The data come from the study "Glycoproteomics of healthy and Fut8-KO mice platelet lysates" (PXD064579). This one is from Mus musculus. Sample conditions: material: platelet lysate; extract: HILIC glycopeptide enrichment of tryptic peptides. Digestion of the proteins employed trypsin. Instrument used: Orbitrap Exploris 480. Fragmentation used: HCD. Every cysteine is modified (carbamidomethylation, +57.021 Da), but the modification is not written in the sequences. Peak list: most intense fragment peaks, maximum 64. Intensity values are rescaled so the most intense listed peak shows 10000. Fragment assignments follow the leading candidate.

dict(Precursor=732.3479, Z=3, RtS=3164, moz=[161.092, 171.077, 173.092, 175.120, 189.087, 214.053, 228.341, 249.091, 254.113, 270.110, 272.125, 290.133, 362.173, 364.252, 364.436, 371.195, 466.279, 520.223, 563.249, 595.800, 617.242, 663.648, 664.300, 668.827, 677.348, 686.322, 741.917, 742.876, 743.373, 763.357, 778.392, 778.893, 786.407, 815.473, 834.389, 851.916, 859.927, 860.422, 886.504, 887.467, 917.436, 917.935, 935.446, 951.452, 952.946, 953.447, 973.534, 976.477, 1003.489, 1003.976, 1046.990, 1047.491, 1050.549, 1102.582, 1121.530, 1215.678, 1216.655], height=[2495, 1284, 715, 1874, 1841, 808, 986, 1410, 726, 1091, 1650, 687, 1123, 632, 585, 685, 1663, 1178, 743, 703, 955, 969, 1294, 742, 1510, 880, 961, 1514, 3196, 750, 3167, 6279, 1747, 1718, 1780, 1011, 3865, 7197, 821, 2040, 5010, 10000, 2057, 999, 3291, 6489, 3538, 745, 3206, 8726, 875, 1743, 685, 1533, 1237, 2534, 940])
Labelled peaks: y(1) +R at 175.120, y(3) +KY at 466.279, y(8) at 951.452, y(11) 2+ +FRV at 677.348, y(12) 2+ +M at 742.876, y(13) 2+ +A at 778.392, y(14) 2+ +Y at 859.927, y(15) 2+ +D at 917.436, y(16) 2+ +A at 952.946, y(17) 2+ +T at 1003.489, y(18) 2+ +S at 1046.990, b(2) +TS at 189.087, b(3) +T at 290.133, y(11)-NH3 2+ at 668.827, b(2)-H2O at 171.077, b(3)-H2O at 272.125, a(2) at 161.092, y(12) 2+ isotope at 743.373, y(13) 2+ isotope at 778.893, y(14) 2+ isotope at 860.422, y(15) 2+ isotope at 917.935, y(16) 2+ isotope at 953.447, y(18) 2+ isotope at 1047.491
Proposed sequence: TSTADYAMFRVGPESDKYR with an M+1 precursor (90%)
Elemental formula: C95H144N26O32S | Monoisotopic mass: 2193.0161 Da | Explained intensity: 59% | Cleavages seen: 11 of 18
Likely also present: TM(ox)LESAGGLIQTAR/2 at m/z 732.38, with b(2) at 249.091, b(3) at 362.173, y(8) at 815.473, y(11) at 1102.582, y(12) at 1215.678